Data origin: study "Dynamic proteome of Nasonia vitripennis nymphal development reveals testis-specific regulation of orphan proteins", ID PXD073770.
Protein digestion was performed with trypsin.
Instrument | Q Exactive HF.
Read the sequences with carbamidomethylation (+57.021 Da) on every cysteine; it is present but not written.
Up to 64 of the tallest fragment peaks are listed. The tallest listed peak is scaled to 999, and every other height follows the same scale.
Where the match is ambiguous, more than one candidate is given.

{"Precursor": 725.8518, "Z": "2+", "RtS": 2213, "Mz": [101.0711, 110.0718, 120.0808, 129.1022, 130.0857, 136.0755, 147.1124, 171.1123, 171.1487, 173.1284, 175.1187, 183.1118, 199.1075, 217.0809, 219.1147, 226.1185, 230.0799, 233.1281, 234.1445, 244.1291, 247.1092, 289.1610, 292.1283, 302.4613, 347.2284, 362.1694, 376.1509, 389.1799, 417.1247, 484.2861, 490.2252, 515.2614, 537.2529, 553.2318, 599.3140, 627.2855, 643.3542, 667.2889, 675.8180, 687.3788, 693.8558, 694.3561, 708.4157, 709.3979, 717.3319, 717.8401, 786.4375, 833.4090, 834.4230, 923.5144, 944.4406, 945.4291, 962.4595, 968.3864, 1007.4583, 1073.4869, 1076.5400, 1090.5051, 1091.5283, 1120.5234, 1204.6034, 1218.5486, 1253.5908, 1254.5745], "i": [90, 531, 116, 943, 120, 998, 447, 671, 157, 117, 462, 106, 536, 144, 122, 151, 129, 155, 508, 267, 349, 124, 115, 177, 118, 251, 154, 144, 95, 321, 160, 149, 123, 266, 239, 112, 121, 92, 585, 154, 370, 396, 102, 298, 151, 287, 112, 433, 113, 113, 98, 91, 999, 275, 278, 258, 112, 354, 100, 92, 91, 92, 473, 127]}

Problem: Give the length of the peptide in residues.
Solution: 12 residues long.

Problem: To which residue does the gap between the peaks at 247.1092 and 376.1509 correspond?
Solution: For a gap of 129.0417, the match is glutamate (E), with residue mass 129.0426.

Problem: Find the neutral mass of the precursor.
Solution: That works out to 1449.689 Da: (m/z − 1.00728) × 2.

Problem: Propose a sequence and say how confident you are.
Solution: M[Oxidation]VELGFDKPENR
Match confidence: 99%

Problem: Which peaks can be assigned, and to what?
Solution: [(175.1187, "y1+"), (289.1610, "y2+"), (515.2614, "y4+"), (643.3542, "y5+"), (962.4595, "y8+"), (1204.6034, "y10+"), (247.1092, "b2+"), (376.1509, "b3+"), (944.4406, "y8-H2O+"), (945.4291, "y8-NH3+"), (183.1118, "b2-CH4SO+"), (219.1147, "a2+"), (693.8558, "precursor-CH4SO++"), (717.3319, "precursor-NH3++"), (120.0808, "imm. F"), (694.3561, "precursor-CH4SO++ isotope")]
Likely also present: TPYQEYADHLSK, 2+, precursor 726.34. Ions: y1+ 147.1124, b2+ 199.1075, y2+ 234.1445, y3+ 347.2284, b3+ 362.1694, y4+ 484.2861, b4+ 490.2252, y5+ 599.3140, y7+ 833.4090